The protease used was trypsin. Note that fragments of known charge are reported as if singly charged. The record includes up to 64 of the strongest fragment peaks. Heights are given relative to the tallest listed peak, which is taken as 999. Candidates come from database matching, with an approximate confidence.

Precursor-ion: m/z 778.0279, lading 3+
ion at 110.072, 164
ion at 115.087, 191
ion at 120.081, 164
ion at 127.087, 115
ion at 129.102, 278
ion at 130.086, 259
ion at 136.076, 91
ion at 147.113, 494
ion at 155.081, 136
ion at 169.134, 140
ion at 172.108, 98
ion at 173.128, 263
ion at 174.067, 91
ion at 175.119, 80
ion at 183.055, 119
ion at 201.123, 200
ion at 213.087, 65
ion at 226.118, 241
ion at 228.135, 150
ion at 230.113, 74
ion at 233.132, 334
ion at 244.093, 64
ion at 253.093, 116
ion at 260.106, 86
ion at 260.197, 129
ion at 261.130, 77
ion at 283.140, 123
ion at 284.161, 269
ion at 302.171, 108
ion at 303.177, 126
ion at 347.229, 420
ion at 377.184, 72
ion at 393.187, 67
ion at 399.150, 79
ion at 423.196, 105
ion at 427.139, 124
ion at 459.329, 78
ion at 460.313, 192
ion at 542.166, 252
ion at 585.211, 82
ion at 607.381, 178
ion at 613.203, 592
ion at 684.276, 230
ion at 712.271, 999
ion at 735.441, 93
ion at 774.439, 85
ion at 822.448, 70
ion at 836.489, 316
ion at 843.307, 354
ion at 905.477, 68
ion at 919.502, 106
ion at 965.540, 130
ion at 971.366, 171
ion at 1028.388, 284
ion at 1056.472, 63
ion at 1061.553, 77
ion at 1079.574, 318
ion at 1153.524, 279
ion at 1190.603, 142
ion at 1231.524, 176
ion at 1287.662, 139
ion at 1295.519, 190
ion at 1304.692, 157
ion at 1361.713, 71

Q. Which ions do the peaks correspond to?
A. 147.113 y1 +K, 260.197 y2 +I, 347.229 y3 +S, 460.313 y4 +L, 607.381 y5 +F, 735.441 y6 +Q, 836.489 y7 +T, 965.540 y8 +E, 1079.574 y9 +N, 1304.692 y11 +PQ, 1361.713 y12 +G, 427.139 b3 +C[Carbamidomethyl]EH, 542.166 b4 +D, 613.203 b5 +A, 712.271 b6 +V, 843.307 b7 +M, 971.366 b8 +Q, 1028.388 b9 +G, 684.276 b12++ +PQN, 129.102 y1-H2O, 130.086 y1-NH3, 1061.553 y9-H2O, 1190.603 y10-NH3, 1287.662 y11-NH3, 585.211 a5, 127.087 int GP-CO, 155.081 int GP, 173.128 int LS-CO, 201.123 int LS, 226.118 int PQ, 230.113 int TQ, 244.093 int NE, 253.093 int HD, 260.106 int MQ, 283.140 int QGP, 377.184 int TQF, 423.196 int HDAV, 110.072 imm H, 120.081 imm F

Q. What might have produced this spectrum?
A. C[Carbamidomethyl]EHDAVMQGPQNETQFLSIK
Reliability: 0.99

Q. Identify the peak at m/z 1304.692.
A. m/z 1304.692 is labelled y11, which refers to the last 11 residues (PQNETQFLSIK), charge 1+.

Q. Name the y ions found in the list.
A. y1, y2, y3, y4, y5, y6, y7, y8, y9, y11 and y12.

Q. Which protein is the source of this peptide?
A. Eukaryotic translation initiation factor 3 subunit D (LOC118264749, A0A2H1VFC7, Spodoptera frugiperda), residues 372 to 391; it is shared, with other genes numbering 1.

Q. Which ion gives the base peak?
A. The m/z 712.271 peak is b6, meaning the first 6 residues (CEHDAV), charge 1+.